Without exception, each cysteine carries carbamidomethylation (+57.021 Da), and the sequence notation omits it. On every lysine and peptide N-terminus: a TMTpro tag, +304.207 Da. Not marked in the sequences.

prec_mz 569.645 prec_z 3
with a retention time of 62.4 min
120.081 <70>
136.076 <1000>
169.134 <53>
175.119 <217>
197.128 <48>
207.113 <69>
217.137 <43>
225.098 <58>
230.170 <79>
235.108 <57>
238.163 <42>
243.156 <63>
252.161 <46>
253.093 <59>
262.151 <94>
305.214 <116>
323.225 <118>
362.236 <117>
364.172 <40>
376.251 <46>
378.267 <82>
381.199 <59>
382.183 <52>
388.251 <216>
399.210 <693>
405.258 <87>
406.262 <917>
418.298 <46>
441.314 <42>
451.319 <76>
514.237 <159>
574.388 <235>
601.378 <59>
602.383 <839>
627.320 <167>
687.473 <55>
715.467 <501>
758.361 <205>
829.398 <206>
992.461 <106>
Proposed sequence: TPVLYAMLDHSR
ID confidence: confident
Competing matches: -
Modified residues: only the fixed ones | Chemical formula: C70[13C]7H124N18[15N]2O21S | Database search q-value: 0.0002 | Observed mass: 1705.913 Da | Order not fixed by the main ion series: P2-V3
Explained peaks:
  136.076 imm(Y)
  169.134 int(PV-CO)
  175.119 y1+
  197.128 int(PV)
  207.113 int(YA-CO)
  225.098 int(HS)
  235.108 int(YA)
  253.093 int(DH)
  262.151 y2+
  305.214 whole tag
  378.267 a1+
  381.199 y3-H2O+
  382.183 y3-NH3+
  399.210 y3+
  406.262 b1+
  514.237 y4+
  574.388 a3+
  602.383 b3+
  627.320 y5+
  687.473 a4+
  715.467 b4+
  758.361 y6+
  829.398 y7+
  992.461 y8+

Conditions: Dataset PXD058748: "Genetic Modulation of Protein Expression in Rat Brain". Material from Rattus norvegicus was analysed. Proteins were digested with trypsin. Instrument used: Orbitrap Fusion. Fragmentation used: HCD.